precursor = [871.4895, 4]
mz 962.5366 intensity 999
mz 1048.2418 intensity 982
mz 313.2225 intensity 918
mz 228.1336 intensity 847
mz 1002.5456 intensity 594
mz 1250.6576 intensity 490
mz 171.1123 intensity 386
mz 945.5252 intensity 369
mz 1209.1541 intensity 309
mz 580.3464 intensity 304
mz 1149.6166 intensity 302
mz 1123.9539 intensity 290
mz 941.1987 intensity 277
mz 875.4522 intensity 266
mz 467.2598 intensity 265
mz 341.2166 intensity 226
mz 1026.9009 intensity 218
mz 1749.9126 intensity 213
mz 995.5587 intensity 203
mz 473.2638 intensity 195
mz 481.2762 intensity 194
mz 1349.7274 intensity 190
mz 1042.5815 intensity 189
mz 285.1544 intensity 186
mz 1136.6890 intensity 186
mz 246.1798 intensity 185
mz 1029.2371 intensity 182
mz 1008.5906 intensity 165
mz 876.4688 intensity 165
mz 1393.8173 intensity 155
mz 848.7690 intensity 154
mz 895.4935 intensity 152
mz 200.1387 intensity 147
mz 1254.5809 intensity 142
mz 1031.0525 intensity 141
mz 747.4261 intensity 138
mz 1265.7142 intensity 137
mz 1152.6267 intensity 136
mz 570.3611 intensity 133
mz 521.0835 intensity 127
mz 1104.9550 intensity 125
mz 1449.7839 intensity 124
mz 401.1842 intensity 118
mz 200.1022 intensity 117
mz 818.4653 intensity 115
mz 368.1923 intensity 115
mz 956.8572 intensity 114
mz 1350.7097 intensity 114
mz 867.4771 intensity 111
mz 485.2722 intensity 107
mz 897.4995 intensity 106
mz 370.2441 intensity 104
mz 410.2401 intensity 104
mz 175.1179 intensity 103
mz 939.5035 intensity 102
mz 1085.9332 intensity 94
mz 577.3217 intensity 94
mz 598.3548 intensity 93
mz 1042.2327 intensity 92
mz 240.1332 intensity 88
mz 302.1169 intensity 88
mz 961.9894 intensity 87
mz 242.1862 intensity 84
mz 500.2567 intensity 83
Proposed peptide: IGGIGTVPVGRVETGVLKPGM(+15.99)VVTFGPTGLTTEVK
P(correct): 0.98
Formula: C156H264N40O47S | Monoisotopic mass: 3481.9218 Da | Precursor mass error: +2.0 ppm | Explained intensity: 68% | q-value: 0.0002 | Measured neutral mass: 3481.929 Da
Interpreted peaks:
- b2, 171.1123
- a3, 200.1387
- b3, 228.1336
- int. LK, 242.1862
- y2, 246.1798
- int. GGIG, 285.1544
- int. PGM(+15.99), 302.1169
- a4, 313.2225
- b4, 341.2166
- int. PGM(+15.99)V, 401.1842
- y9^2, 473.2638
- b6-18, 481.2762
- int. PGM(+15.99)VV, 500.2567
- a7, 570.3611
- y5, 577.3217
- b7-18, 580.3464
- b7, 598.3548
- y7, 747.4261
- y17^2, 875.4522
- y18^2, 939.5035
- y9, 945.5252
- y28^3, 962.5366
- y29^3, 995.5587
- y10, 1002.5456
- y30^3, 1029.2371
- y31^3, 1048.2418
- y32^3, 1085.9332
- y33^3, 1104.9550
- y34^3, 1123.9539
- y11, 1149.6166
- y12, 1250.6576
- y13, 1349.7274
- y17, 1749.9126

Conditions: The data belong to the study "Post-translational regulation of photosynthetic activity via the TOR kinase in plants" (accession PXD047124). The sample was taken from Nicotiana benthamiana. Recorded for this sample: material: leaf; treatment: AZD-8055 (TOR inhibitor); dose: 10 µM. Peptides were generated by digestion with trypsin. The fragmentation method was HCD, and the measurements were made on Q Exactive.